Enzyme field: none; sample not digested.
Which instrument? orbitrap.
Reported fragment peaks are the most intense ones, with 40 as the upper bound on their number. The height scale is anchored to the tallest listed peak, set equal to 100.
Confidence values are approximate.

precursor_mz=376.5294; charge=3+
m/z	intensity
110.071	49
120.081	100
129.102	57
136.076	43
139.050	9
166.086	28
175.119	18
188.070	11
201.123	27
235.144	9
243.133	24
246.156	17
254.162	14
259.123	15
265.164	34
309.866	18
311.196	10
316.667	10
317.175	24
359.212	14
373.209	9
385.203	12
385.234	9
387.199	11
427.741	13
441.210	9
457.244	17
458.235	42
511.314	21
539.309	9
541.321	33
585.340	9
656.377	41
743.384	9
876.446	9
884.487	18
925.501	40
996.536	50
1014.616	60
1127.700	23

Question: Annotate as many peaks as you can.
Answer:
166.086: y1
457.244: y3
585.340: y4
656.377: y5
385.234: y6++
884.487: y7
120.081: Imm-F
136.076: Imm-Y

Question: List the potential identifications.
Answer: NEDLAKKYF, probability 0.99

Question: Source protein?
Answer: SNF-related serine/threonine-protein kinase (SNRK, Q9NRH2), residues 112 to 120.

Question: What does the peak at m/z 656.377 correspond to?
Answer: The m/z 656.377 peak is y5, meaning the last 5 residues (AKKYF), charge 1+.

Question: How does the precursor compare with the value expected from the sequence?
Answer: Calc. m/z 376.5292, error +0.4 ppm.